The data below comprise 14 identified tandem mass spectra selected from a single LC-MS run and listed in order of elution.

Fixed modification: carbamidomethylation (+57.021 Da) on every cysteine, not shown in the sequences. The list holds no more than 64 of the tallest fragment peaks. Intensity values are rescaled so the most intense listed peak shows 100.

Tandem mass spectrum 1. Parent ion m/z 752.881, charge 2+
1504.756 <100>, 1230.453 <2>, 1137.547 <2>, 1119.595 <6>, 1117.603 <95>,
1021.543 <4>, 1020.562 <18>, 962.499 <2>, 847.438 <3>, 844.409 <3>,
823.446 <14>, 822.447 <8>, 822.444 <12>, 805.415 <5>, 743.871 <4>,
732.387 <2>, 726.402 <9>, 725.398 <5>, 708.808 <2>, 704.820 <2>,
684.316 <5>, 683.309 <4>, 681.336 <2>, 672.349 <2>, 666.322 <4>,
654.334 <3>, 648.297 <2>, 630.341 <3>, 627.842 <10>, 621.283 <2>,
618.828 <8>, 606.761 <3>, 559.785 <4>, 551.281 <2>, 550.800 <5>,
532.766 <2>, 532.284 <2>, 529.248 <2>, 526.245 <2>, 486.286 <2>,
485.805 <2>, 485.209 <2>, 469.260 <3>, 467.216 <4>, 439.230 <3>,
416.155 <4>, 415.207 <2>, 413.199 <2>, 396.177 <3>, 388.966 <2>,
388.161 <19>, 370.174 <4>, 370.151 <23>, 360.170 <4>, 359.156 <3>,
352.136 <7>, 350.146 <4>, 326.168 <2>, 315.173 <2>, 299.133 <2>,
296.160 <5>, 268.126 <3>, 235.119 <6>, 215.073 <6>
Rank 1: YSHPPTPPPEQVR (0.90)
Modifications: none | Protein's organism: Schizosaccharomyces pombe
Peaks accounted for: 725.398 is y(6), 822.447 is y(7) +P, 1020.562 is y(9) +PT, 1117.603 is y(10) +P, 627.842 is y(11) 2+ +H, 388.161 is b(3) +YSH, 485.209 is b(4) +P, 683.309 is b(6) +PT, 805.415 is y(7)-NH3, 550.800 is y(10)-NH3 2+, 618.828 is y(11)-H2O 2+, 370.151 is b(3)-H2O, 360.170 is a(3), 743.871 is p-H2O 2+, 1504.756 is p, 235.119 is int HP, 296.160 is int PPT, 551.281 is int PPEQV

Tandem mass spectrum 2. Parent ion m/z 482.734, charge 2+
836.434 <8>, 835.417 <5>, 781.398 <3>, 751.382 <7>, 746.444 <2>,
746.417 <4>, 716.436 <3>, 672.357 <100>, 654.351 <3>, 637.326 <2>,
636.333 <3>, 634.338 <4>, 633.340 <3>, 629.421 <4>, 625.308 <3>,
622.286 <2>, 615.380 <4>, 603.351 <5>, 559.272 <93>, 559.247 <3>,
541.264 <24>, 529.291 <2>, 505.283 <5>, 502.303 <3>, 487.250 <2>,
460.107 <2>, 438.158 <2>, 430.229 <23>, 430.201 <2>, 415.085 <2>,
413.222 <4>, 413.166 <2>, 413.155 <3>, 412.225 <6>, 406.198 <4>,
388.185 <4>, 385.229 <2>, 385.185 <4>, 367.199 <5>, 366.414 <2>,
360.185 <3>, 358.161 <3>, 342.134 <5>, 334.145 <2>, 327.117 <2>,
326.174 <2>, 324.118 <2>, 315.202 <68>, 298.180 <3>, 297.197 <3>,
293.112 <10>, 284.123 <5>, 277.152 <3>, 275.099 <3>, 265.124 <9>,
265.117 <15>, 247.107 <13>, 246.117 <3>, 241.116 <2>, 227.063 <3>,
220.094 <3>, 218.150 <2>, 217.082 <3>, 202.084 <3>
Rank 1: EYIEDPAK (0.99)
Modifications: none | Protein's organism: Schizosaccharomyces pombe
Peaks accounted for: 218.150 is y(2) +AK, 315.202 is y(3) +P, 430.229 is y(4) +D, 559.272 is y(5) +E, 672.357 is y(6) +I, 835.417 is y(7) +Y, 293.112 is b(2) +EY, 406.198 is b(3) +I, 298.180 is y(3)-NH3, 412.225 is y(4)-H2O, 541.264 is y(5)-H2O, 654.351 is y(6)-H2O, 275.099 is b(2)-H2O, 388.185 is b(3)-H2O, 265.117 is a(2), 277.152 is int YI, 284.123 is int DPA, 358.161 is int IED, 413.166 is int EDPA

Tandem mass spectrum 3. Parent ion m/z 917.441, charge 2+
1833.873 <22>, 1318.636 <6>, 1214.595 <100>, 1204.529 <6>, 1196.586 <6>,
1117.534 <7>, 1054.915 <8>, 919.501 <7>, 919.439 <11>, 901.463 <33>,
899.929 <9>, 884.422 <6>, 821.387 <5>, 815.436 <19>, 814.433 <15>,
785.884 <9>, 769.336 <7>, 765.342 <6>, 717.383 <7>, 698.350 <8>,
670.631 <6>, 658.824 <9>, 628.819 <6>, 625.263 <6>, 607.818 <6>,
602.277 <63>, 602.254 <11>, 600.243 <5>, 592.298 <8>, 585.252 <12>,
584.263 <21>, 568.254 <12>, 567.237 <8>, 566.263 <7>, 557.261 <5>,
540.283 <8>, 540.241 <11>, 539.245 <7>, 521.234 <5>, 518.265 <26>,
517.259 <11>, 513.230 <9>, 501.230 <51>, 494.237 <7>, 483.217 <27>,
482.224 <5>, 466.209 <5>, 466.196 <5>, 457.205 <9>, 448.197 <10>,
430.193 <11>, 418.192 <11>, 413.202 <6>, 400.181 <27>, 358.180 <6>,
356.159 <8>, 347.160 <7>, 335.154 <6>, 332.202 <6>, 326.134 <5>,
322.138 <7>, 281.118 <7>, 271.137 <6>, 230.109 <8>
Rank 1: SGTATTTPTDSPSIGESPK (0.90)
Modifications: none | Protein's organism: Schizosaccharomyces pombe
Peaks accounted for: 517.259 is y(5), 717.383 is y(7) +SI, 814.433 is y(8) +P, 901.463 is y(9) +S, 1117.534 is y(11) +TD, 1214.595 is y(12) +P, 418.192 is b(5), 1204.529 is b(13), 884.422 is y(9)-NH3, 1196.586 is y(12)-H2O, 785.884 is y(16)-H2O 2+, 400.181 is b(5)-H2O, 501.230 is b(6)-H2O, 602.277 is b(7)-H2O, 1833.873 is p, 585.252 is int PTDSPS

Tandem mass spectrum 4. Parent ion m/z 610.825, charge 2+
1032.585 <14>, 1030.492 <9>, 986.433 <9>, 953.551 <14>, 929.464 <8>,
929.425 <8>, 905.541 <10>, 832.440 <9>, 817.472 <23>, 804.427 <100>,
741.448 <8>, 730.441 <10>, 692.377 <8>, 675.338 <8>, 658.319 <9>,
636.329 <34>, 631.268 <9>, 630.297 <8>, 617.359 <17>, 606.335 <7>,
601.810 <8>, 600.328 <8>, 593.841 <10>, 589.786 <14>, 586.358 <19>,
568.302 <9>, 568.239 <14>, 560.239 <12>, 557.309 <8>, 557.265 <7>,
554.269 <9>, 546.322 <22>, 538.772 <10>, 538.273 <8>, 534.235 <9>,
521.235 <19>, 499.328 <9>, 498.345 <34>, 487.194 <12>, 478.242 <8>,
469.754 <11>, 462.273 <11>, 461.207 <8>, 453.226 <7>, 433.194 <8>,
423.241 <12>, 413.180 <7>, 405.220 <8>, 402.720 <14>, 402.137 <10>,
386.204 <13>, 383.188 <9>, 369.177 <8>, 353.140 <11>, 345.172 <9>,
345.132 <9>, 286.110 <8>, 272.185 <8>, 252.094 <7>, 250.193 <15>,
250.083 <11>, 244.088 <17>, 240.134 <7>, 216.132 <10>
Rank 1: STNTSIANTLAK (0.90)
Modifications: none | Protein's organism: Schizosaccharomyces pombe
Peaks accounted for: 546.322 is y(5), 617.359 is y(6) +A, 730.441 is y(7) +I, 817.472 is y(8) +S, 600.328 is y(6)-NH3

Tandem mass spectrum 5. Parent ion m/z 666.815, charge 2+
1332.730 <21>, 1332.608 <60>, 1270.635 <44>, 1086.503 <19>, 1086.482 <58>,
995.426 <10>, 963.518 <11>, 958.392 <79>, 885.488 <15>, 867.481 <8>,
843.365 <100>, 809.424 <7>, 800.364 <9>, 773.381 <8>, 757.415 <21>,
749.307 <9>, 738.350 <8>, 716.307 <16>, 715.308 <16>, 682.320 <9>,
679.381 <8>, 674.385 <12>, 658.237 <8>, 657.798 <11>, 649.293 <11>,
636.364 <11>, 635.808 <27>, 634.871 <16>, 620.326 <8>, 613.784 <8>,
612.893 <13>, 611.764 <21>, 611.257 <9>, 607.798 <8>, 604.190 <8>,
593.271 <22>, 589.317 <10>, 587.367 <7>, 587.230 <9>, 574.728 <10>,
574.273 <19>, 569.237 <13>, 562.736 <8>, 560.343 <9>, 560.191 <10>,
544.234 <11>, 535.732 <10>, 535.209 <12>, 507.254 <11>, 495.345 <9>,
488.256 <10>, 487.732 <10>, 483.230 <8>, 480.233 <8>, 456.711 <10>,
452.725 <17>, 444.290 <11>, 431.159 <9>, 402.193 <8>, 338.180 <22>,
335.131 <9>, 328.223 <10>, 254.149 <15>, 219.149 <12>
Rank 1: FVKDQFDDYR (0.99)
Modifications: none | Protein's organism: Schizosaccharomyces pombe
Peaks accounted for: 338.180 is y(2) +YR, 715.308 is y(5) +FDD, 843.365 is y(6) +Q, 958.392 is y(7) +D, 1086.482 is y(8) +K, 593.271 is y(9) 2+ +V, 219.149 is a(2), 657.798 is p-H2O 2+

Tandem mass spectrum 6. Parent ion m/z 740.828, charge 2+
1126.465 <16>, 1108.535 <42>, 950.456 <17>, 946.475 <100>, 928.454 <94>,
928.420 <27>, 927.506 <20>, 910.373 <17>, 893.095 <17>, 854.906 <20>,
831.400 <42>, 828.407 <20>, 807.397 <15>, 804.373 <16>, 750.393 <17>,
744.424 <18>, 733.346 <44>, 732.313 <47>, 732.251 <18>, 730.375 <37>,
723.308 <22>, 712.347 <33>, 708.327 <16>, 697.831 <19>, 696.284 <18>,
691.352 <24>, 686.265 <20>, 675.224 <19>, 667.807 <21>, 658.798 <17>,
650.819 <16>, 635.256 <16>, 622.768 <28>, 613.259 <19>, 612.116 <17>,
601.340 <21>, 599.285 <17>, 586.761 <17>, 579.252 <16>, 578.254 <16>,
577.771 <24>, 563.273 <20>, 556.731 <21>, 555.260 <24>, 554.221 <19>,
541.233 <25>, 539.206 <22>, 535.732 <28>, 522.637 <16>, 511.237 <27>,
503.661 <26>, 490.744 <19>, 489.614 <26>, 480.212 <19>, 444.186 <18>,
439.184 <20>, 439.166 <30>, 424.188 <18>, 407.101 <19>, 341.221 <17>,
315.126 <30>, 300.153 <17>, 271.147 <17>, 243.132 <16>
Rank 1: YQM(ox)NPTENWGPK (0.90)
Modifications: oxidation on M3 | Protein's organism: Schizosaccharomyces pombe
Peaks accounted for: 831.400 is y(7), 928.454 is y(8) +P, 439.166 is b(3) +YQM(ox), 712.347 is y(6)-H2O, 586.761 is y(10)-NH3 2+, 732.313 is p-NH3 2+

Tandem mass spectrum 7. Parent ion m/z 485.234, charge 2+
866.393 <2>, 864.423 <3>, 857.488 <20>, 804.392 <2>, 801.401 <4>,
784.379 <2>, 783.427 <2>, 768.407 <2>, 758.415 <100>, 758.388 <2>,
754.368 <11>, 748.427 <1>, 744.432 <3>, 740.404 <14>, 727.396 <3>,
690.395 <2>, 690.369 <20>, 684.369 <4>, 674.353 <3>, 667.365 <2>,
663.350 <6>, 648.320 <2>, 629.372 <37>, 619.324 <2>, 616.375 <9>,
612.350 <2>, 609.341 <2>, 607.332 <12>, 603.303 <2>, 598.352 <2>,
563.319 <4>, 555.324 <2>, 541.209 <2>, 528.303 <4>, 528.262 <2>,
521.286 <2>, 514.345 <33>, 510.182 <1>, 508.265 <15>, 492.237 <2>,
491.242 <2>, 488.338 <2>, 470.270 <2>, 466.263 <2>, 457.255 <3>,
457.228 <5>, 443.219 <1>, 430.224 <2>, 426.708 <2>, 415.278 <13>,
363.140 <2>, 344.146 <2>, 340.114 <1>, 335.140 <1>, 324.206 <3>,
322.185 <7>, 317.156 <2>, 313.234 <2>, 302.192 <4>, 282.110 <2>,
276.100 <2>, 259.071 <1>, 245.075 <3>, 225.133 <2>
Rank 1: SQM(ox)VWFR (0.90)
Modifications: oxidation on M3 | Protein's organism: Schizosaccharomyces pombe
Peaks accounted for: 322.185 is y(2) +FR, 508.265 is y(3) +W, 607.332 is y(4) +V, 754.368 is y(5) +M(ox), 491.242 is y(3)-NH3, 690.369 is y(5)-CH4SO, 335.140 is a(3)

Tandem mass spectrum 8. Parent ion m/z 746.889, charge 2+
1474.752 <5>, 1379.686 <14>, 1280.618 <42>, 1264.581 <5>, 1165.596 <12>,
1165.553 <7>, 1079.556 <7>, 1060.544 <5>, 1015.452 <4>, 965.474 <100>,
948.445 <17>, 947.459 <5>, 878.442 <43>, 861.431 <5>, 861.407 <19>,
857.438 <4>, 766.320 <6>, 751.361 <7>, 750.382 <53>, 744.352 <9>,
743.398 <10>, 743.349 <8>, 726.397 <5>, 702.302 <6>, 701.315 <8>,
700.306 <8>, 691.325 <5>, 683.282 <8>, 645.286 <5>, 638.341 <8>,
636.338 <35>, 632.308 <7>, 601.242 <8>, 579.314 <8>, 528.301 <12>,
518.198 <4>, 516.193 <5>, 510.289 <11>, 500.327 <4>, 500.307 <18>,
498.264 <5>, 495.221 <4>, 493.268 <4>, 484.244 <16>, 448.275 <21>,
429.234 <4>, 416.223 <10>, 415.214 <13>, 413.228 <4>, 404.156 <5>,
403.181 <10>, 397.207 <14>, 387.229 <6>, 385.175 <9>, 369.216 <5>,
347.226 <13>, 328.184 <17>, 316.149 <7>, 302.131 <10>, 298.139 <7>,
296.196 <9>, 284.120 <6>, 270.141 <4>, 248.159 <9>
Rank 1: IVDSLSQNGMTVTK (0.99)
Modifications: none | Protein's organism: Schizosaccharomyces pombe
Peaks accounted for: 248.159 is y(2) +TK, 347.226 is y(3) +V, 448.275 is y(4) +T, 579.314 is y(5) +M, 636.338 is y(6) +G, 750.382 is y(7) +N, 878.442 is y(8) +Q, 965.474 is y(9) +S, 1165.596 is y(11) +SL, 1280.618 is y(12) +D, 1379.686 is y(13) +V, 328.184 is b(3) +IVD, 415.214 is b(4) +S, 528.301 is b(5) +L, 743.398 is b(7) +SQ, 857.438 is b(8) +N, 861.407 is y(8)-NH3, 947.459 is y(9)-H2O, 948.445 is y(9)-NH3, 1060.544 is y(10)-H2O, 632.308 is y(12)-NH3 2+, 397.207 is b(4)-H2O, 510.289 is b(5)-H2O, 500.307 is a(5), 298.139 is int DSL-H2O, 316.149 is int DSL, 403.181 is int DSLS

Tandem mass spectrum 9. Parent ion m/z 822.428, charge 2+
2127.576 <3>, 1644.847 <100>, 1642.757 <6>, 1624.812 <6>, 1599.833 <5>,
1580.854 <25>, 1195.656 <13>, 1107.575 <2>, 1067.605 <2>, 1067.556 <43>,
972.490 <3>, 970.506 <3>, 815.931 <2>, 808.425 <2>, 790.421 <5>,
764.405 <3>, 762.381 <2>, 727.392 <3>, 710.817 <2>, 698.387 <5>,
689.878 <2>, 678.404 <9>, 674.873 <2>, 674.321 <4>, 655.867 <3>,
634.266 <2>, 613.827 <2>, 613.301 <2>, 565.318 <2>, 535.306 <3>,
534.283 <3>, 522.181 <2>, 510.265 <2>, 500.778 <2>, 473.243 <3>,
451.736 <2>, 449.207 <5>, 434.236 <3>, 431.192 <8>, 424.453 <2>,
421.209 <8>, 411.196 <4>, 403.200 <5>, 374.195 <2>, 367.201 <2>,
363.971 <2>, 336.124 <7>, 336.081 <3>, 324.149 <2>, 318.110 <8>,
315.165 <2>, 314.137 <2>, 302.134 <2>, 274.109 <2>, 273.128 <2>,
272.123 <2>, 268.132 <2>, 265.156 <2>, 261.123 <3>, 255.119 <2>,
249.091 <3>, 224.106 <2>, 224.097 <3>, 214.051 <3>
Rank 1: TM(ox)SIKPYEIQVYR (0.99)
Modifications: oxidation on M2 | Protein's organism: Schizosaccharomyces pombe
Peaks accounted for: 565.318 is y(4), 678.404 is y(5) +I, 970.506 is y(7) +YE, 1067.556 is y(8) +P, 534.283 is y(8) 2+, 1195.656 is y(9) +K, 698.387 is y(11) 2+ +SI, 249.091 is b(2) +TM(ox), 336.124 is b(3) +S, 449.207 is b(4) +I, 790.421 is y(6)-NH3, 689.878 is y(11)-NH3 2+, 272.123 is b(3)-CH4SO, 318.110 is b(3)-H2O, 431.192 is b(4)-H2O

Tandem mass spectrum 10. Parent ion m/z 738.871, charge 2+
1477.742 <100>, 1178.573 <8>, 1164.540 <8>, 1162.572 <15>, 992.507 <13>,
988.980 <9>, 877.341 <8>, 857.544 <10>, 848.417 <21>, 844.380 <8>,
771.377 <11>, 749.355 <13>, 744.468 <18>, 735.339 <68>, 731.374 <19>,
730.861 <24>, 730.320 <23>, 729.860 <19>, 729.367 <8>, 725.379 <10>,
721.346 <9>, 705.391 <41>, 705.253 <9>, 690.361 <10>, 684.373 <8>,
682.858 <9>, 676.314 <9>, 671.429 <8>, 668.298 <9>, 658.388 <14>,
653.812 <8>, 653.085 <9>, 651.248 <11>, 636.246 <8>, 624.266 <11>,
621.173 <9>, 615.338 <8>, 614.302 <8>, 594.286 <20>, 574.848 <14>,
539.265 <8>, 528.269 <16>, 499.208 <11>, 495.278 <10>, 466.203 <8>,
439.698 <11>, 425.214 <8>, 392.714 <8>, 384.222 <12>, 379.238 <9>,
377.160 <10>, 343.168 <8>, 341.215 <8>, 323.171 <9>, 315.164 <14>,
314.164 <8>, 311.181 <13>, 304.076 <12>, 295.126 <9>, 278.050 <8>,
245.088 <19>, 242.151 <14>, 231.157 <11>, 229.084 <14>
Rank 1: QSVNSLLDENVMK (0.90)
Modifications: none | Protein's organism: Schizosaccharomyces pombe
Peaks accounted for: 735.339 is y(6), 848.417 is y(7) +L, 1162.572 is y(10) +NSL, 315.164 is b(3) +QSV, 499.208 is b(5)-NH3, 725.379 is b(7)-NH3, 729.860 is p-H2O 2+

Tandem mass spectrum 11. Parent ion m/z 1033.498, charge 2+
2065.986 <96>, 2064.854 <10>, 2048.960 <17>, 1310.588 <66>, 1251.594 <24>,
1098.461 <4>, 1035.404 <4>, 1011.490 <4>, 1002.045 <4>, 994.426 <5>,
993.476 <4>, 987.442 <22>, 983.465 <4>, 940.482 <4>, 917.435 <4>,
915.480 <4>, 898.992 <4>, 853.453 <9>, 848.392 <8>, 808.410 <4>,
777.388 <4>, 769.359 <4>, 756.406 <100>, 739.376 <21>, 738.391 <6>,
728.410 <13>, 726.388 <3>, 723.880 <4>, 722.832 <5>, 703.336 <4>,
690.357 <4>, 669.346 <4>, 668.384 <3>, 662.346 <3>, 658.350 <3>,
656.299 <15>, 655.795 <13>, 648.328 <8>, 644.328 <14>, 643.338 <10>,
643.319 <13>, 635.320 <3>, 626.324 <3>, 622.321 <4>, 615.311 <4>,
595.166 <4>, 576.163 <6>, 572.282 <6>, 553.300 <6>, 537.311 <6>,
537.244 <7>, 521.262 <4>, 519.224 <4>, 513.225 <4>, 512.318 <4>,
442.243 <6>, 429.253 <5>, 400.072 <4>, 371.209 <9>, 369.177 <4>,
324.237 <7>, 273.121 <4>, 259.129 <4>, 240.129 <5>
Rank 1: AWLASNLPPEPSSEDEPAR (0.90)
Modifications: none | Protein's organism: Schizosaccharomyces pombe
Peaks accounted for: 987.442 is y(9), 1310.588 is y(12) +PPE, 655.795 is y(12) 2+, 769.359 is y(14) 2+ +NL, 848.392 is y(16) 2+ +AS, 371.209 is b(3) +AWL, 442.243 is b(4) +A, 643.319 is b(6) +SN, 756.406 is b(7) +L, 853.453 is b(8) +P, 1098.461 is y(10)-H2O, 703.336 is y(13)-H2O 2+, 738.391 is b(7)-H2O, 739.376 is b(7)-NH3, 728.410 is a(7), 2065.986 is p, 273.121 is int ASN, 656.299 is y(12) 2+ 13C

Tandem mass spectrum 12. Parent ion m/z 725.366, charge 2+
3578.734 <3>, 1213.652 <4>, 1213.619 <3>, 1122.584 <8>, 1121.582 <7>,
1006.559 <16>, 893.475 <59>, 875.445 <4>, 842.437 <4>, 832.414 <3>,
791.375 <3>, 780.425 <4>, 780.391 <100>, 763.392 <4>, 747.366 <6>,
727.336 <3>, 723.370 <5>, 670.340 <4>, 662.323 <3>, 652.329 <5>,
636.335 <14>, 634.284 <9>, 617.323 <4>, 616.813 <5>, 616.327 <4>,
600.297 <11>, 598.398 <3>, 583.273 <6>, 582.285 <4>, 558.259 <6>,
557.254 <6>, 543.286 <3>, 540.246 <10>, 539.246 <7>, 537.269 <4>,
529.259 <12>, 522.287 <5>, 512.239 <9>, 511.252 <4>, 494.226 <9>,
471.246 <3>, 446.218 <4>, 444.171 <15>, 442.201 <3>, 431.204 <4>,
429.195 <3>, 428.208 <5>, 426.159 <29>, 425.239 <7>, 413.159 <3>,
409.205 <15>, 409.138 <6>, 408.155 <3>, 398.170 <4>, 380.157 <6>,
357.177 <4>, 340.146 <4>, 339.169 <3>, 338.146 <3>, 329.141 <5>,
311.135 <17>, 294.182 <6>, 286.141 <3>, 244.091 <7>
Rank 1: EAQDLLGSNIDFK (0.99)
Modifications: none | Protein's organism: Schizosaccharomyces pombe
Peaks accounted for: 294.182 is y(2) +FK, 409.205 is y(3) +D, 522.287 is y(4) +I, 636.335 is y(5) +N, 723.370 is y(6) +S, 780.391 is y(7) +G, 893.475 is y(8) +L, 1006.559 is y(9) +L, 1121.582 is y(10) +D, 329.141 is b(3) +EAQ, 444.171 is b(4) +D, 557.254 is b(5) +L, 670.340 is b(6) +L, 875.445 is y(8)-H2O, 616.327 is y(11)-H2O 2+, 616.813 is y(11)-NH3 2+, 311.135 is b(3)-H2O, 426.159 is b(4)-H2O, 539.246 is b(5)-H2O, 652.329 is b(6)-H2O, 529.259 is a(5), 244.091 is int QD, 357.177 is int QDL, 1122.584 is y(10) 13C

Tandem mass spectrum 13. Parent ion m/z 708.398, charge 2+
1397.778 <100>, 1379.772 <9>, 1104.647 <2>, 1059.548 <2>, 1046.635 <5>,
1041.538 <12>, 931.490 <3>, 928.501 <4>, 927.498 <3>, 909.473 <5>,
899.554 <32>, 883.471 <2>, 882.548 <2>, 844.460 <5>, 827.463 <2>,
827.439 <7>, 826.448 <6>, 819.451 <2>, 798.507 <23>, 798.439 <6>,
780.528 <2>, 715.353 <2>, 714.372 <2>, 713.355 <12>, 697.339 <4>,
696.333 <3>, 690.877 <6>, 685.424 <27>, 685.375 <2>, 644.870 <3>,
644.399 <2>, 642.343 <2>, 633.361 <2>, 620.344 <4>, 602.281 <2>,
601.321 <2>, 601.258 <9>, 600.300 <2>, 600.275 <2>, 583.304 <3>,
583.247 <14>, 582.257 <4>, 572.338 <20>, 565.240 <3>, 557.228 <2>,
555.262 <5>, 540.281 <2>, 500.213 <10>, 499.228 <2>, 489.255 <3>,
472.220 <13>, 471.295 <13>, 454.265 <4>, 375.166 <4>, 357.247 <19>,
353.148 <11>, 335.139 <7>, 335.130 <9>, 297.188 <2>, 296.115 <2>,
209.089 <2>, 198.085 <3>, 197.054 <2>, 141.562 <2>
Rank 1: QPSGFTLITNPIK (0.99)
Modifications: none | Protein's organism: Schizosaccharomyces pombe
Peaks accounted for: 357.247 is y(3) +PIK, 471.295 is y(4) +N, 572.338 is y(5) +T, 685.424 is y(6) +I, 798.507 is y(7) +L, 899.554 is y(8) +T, 1046.635 is y(9) +F, 844.460 is b(8), 1059.548 is b(10) +TN, 454.265 is y(4)-NH3, 209.089 is b(2)-NH3, 353.148 is b(4)-NH3, 499.228 is b(5)-H2O, 500.213 is b(5)-NH3, 600.275 is b(6)-H2O, 601.258 is b(6)-NH3, 713.355 is b(7)-H2O, 826.448 is b(8)-H2O, 827.439 is b(8)-NH3, 927.498 is b(9)-H2O, 1041.538 is b(10)-H2O, 928.501 is b(9)-H2O 13C

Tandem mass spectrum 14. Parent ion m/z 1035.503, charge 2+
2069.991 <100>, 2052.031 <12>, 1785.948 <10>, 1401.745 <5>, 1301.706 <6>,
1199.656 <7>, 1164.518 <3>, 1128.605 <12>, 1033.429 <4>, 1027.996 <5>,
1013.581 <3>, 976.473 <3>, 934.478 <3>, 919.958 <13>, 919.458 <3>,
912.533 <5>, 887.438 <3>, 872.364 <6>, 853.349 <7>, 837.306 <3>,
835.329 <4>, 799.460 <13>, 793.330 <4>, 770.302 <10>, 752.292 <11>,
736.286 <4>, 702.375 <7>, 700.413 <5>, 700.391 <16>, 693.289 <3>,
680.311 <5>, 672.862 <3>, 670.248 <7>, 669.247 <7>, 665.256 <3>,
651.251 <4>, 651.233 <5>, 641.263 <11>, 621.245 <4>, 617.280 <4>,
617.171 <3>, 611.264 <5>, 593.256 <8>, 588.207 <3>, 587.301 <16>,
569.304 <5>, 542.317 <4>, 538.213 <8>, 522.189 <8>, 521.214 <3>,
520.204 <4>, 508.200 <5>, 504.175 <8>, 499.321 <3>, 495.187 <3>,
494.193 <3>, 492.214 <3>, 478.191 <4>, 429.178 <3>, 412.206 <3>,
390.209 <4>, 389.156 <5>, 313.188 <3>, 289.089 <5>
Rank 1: MTSSDFTTADTLVLDIDPK (0.99)
Modifications: none | Protein's organism: Schizosaccharomyces pombe
Peaks accounted for: 587.301 is y(5), 700.391 is y(6) +L, 799.460 is y(7) +V, 912.533 is y(8) +L, 1013.581 is y(9) +T, 1128.605 is y(10) +D, 1199.656 is y(11) +A, 1401.745 is y(13) +TT, 919.458 is y(17) 2+, 522.189 is b(5), 669.247 is b(6) +F, 770.302 is b(7) +T, 569.304 is y(5)-H2O, 389.156 is b(4)-H2O, 504.175 is b(5)-H2O, 651.251 is b(6)-H2O, 752.292 is b(7)-H2O, 853.349 is b(8)-H2O, 494.193 is a(5), 641.263 is a(6), 2069.991 is p

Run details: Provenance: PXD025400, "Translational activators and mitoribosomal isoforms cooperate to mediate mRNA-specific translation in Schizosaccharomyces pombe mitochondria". In terms of species, the sample is from Schizosaccharomyces pombe 927. Recorded for this sample: material: mitochondria; extract: anti-cMyc immunoprecipitate. Protease used: trypsin. Acquisition was done on timsTOF Pro.